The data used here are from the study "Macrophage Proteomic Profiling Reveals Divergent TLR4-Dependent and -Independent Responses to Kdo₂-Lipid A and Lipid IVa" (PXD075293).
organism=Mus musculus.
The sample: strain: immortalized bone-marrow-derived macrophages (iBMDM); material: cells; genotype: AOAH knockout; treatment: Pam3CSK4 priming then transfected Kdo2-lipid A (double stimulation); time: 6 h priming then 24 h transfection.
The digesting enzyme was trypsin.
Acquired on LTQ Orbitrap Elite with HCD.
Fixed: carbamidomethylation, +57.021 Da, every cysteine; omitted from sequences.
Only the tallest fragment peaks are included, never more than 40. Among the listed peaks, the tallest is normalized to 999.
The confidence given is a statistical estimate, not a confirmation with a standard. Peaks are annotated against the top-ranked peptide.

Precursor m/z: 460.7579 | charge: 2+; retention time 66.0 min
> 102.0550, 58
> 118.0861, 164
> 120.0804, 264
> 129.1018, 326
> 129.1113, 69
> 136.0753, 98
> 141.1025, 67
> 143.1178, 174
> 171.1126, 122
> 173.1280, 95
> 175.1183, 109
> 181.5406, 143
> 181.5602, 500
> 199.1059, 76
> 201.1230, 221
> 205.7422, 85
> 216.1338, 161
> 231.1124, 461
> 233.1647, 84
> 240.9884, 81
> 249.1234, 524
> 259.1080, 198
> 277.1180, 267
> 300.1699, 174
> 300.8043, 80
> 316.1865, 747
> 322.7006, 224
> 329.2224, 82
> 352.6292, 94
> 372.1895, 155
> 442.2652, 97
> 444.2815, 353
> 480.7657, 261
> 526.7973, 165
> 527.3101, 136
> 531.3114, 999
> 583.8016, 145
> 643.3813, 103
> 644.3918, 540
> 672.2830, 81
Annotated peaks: 102.0550 a1; 118.0861 y1; 120.0804 immonium F; 171.1126 internal PT-CO; 199.1059 internal PT; 201.1230 y2-H2O; 216.1338 internal SK; 249.1234 a2; 259.1080 b2-H2O; 277.1180 b2; 316.1865 y3; 322.7006 y6++; 372.1895 b3-H2O; 444.2815 y4; 531.3114 y5; 644.3918 y6
Peptide candidates:
1. EFLSKPTV (98%)
Molecular formula: C43H69N9O13
Monoisotopic mass: 919.5015 Da
Precursor error: -0.3 ppm
Bonds covered: 5 of 7
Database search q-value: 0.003
Protein's organism: Mus musculus